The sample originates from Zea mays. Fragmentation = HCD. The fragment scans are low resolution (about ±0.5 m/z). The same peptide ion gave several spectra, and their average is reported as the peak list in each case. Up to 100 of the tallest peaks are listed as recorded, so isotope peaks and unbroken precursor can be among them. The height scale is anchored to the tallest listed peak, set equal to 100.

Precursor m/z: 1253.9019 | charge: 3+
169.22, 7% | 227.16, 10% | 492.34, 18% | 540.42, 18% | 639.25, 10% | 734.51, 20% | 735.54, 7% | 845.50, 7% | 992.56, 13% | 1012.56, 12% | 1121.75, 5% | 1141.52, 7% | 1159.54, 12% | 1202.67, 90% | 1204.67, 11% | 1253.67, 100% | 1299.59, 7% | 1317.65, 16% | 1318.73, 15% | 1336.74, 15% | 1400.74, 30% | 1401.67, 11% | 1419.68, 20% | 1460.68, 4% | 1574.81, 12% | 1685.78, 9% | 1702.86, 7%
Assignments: 492.34 -> y4, 734.51 -> y6, 992.56 -> y8, 1202.67 -> y10, 1574.81 -> y13, 1702.86 -> y14, 1460.68 -> y26++, 1012.56 -> b9, 1159.54 -> b10, 1317.65 -> b12, 845.50 -> y7-H2O, 1685.78 -> y14-NH3, 1141.52 -> b10-H2O, 1299.59 -> b12-H2O, 1400.74 -> b13-H2O, 735.54 -> y6 isotope, 1318.73 -> b12 isotope, 1401.67 -> b13-H2O isotope
Leading candidate: ETTLEHEATM[+15.9949]SATPVN[+0.9840]TQVQDQEPLEEIEDTEK
P(correct): 45%
Close rivals: ETTLEHEATM[+15.9949]SATPVNTQ[+0.9840]VQDQEPLEEIEDTEK, probability 25%; ETTLEHEATM[+15.9949]SATPVNTQVQ[+0.9840]DQEPLEEIEDTEK, probability 10%; ETTLEHEATM[+15.9949]SATPVNTQVQDQ[+0.9840]EPLEEIEDTEK, probability 10%
The site of the modification is ambiguous.